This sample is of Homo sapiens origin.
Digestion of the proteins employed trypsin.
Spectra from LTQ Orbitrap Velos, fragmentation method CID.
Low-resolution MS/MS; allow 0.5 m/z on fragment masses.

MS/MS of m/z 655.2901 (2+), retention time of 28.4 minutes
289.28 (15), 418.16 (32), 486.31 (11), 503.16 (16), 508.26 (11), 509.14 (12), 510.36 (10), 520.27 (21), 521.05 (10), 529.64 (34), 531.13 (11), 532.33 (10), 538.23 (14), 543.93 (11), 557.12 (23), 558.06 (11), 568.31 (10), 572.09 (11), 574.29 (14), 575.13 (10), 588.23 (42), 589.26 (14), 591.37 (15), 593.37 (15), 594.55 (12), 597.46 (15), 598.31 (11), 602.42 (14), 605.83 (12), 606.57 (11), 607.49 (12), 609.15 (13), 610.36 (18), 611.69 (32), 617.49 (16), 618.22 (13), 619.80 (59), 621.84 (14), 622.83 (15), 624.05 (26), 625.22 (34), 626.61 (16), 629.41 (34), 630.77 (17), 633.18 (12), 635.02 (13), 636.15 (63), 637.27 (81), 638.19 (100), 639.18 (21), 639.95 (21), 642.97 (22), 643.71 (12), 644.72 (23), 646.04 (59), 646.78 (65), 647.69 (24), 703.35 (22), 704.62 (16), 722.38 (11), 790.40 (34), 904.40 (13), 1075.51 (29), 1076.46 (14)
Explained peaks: 289.28 is y2 +NR; 418.16 is y3 +E; 588.23 is y5 +GI; 703.35 is y6 +D; 790.40 is y7 +S; 904.40 is y8 +N; 1075.51 is y10 +GN; 538.23 is y10^2+; 619.80 is y11^2+ +Y; 520.27 is b5; 722.38 is b7 +SD; 503.16 is b5-17; 646.78 is precursor-18^2+; 1076.46 is y10 13C
Call: AYGNNSDGIENR
Posterior probability: 99%
Close rivals: n/a
Theoretical neutral mass: 1308.5695 Da
Mass error: -2.9 ppm
Backbone bonds with an ion: 8 of 11
Precursor neutral mass: 1308.566 Da
Peptide ends: one end was not made by the enzyme
Residues whose order the peaks leave open: G3-N4, G8-I9, N11-R12